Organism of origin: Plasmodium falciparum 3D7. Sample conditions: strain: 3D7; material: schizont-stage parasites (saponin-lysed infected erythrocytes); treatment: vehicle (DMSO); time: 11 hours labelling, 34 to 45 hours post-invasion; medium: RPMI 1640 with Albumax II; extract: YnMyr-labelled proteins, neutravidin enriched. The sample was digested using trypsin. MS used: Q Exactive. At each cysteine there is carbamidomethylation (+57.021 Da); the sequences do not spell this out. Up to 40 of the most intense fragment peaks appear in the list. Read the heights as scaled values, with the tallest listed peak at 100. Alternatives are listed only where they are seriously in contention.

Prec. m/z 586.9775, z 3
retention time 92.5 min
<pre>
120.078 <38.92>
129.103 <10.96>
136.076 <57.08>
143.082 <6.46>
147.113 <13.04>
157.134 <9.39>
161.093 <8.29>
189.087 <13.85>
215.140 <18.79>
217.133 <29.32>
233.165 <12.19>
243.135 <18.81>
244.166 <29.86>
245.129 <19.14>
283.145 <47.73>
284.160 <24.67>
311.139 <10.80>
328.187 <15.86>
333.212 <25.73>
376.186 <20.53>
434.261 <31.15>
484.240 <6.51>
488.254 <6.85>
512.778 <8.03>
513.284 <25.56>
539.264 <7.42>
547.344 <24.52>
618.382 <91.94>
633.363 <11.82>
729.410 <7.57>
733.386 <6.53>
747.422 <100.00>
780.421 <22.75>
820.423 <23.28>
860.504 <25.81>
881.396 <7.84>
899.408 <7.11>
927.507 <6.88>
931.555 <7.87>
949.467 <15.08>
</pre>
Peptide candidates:
#1 STLFDYTAIEALTSVK	99%
Modifications: none
Chemical formula: C80H127N17O27
Calculated monoisotopic mass: 1757.9087 Da
Precursor error: +1.1 ppm
Intensity explained: 63%
Bonds covered: 9 of 15
Protein match: Inorganic anion exchanger, inorganic anion antiporter (PF3D7_1471200, Q8IKC7)
Residues: 561-576
Protein's organism: Plasmodium falciparum
Neutral mass: 1757.911 Da
Marked peaks:
- 120.078: imm(F)
- 129.103: y1-H2O
- 136.076: imm(Y)
- 147.113: y1
- 161.093: a2
- 189.087: b2
- 215.140: int TL
- 243.135: int IE
- 284.160: b3-H2O
- 333.212: y3
- 376.186: int LFD
- 434.261: y4
- 547.344: y5
- 618.382: y6
- 729.410: y7-H2O
- 747.422: y7
- 860.504: y8
- 881.396: b8-H2O
- 899.408: b8
- 931.555: y9